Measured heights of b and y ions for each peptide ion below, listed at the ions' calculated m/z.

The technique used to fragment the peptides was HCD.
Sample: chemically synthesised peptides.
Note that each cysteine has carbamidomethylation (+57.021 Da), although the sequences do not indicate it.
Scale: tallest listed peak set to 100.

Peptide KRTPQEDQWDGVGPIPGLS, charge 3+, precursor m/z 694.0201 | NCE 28
106.050 3 y1
219.134 7 y2
276.155 2 y3
373.208 83 y4
585.289 1 b9^2
642.802 3 b10^2
671.313 4 b11^2
720.847 13 b12^2
749.358 19 b13^2
797.884 11 b14^2
854.426 100 b15^2
855.432 23 b7
931.463 32 b17^2
983.490 1 b8
988.005 4 b18^2
1284.597 1 b10

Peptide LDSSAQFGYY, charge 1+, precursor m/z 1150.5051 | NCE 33
182.081 14 y1
229.118 78 b2
316.150 44 b3
345.145 57 y2
402.166 13 y3
403.182 16 b4
474.219 100 b5
549.234 38 y4
602.278 92 b6
677.293 22 y5
749.346 52 b7
806.368 24 b8

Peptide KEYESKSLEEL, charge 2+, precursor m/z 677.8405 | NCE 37
132.102 100 y1
258.145 53 b2
261.145 21 y2
390.187 11 y3
421.208 37 b3
426.709 11 b7^2
483.251 11 b8^2
547.772 16 b9^2
550.251 58 b4
590.303 5 y5
612.293 21 b10^2
637.283 68 b5
718.398 26 y6
765.378 53 b6
805.430 42 y7
852.410 26 b7
934.473 26 y8
965.494 26 b8
1094.536 32 b9
1097.536 47 y9
1223.579 5 b10
1226.579 21 y10

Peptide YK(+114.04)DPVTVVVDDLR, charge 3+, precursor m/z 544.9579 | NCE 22
175.119 4 y1
288.203 10 y2
309.166 7 y5^2
358.701 20 y6^2
359.182 4 b5^2
403.230 5 y3
408.235 7 y7^2
409.706 16 b6^2
458.759 7 y8^2
459.240 22 b7^2
508.774 27 b8^2
518.257 46 y4
558.308 5 b9^2
617.325 100 y5
716.394 69 y6
717.357 32 b5
815.462 16 y7
818.404 31 b6
916.510 12 y8
917.473 52 b7
1016.541 11 b8

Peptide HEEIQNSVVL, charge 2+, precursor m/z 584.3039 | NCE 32
132.102 46 y1
231.170 75 y2
267.109 16 b2
319.151 24 b5^2
376.172 24 b6^2
396.151 22 b3
419.688 54 b7^2
509.235 58 b4
637.294 76 b5
751.337 53 b6
838.369 100 b7
937.437 81 b8

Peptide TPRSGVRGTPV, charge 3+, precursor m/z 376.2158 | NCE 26
215.139 5 y2
406.230 3 b8^2
456.754 100 b9^2
513.296 6 y10^2

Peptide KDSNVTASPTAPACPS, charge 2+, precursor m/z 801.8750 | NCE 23
203.103 100 y2
363.133 24 y3
531.223 71 y5
536.767 1 b11^2
544.273 10 b5
585.293 3 b12^2
602.260 8 y6
620.812 10 b13^2
645.320 6 b6
700.827 25 b14^2
716.357 20 b7
749.354 24 b15^2
800.361 28 y8
803.389 38 b8
887.393 16 y9
958.430 3 y10
1001.490 9 b10
1059.478 6 y11
1072.527 77 b11
1240.617 16 b13
1400.647 45 b14

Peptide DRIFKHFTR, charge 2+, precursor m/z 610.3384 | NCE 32
175.119 22 y1
272.135 7 b2
276.167 6 y2
418.232 3 y6^2
423.235 5 y3
472.759 6 b7^2
523.283 5 b8^2
552.825 100 y8^2
560.294 10 y4
660.383 4 b5
688.389 6 y5
835.457 7 y6
948.541 11 y7
1045.558 4 b8

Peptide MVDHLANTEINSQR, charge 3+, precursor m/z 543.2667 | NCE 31
175.119 11 y1
231.116 4 b2
252.630 2 y4^2
303.178 5 y2
309.172 5 y5^2
390.210 24 y3
391.187 3 b7^2
441.711 8 b8^2
483.202 10 b4
504.252 100 y4
506.232 1 b9^2
596.286 17 b5
617.337 92 y5
667.323 20 b6
699.342 2 y12^2
746.379 20 y6
748.876 2 y13^2
781.366 24 b7
847.427 6 y7
882.414 13 b8
961.470 2 y8
1011.456 19 b9
1032.507 3 y9
1124.541 2 b10
1145.591 2 y10

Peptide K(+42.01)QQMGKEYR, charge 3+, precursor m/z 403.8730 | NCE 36
175.119 37 y1
298.164 5 y4^2
299.171 28 b2
326.674 13 y5^2
338.182 100 y2
392.195 23 y6^2
427.230 18 b3
456.224 2 y7^2
467.225 78 y3
558.270 2 b4
595.320 20 y4
652.341 85 y5
783.382 42 y6
911.440 3 y7

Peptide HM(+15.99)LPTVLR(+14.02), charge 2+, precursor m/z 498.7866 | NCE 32
189.135 28 y1
285.102 44 b2
300.197 5 y5^2
302.219 6 y2
398.186 11 b3
401.287 2 y3
430.257 2 y7^2
502.335 3 y4
599.388 100 y5
712.472 84 y6
808.439 2 b7
859.507 24 y7

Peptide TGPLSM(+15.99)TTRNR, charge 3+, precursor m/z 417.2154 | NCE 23
159.076 22 b2
256.129 5 b3
397.701 5 y6^2
441.217 39 y7^2
497.759 32 y8^2
546.285 100 y9^2
574.796 46 y10^2

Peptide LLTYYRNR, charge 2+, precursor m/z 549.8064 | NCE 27
175.119 71 y1
227.175 100 b2
289.162 22 y2
328.223 33 b3
436.722 73 y6^2
445.263 12 y3
493.264 86 y7^2
608.326 14 y4
771.390 14 y5
810.451 10 b6
872.437 65 y6
924.494 45 b7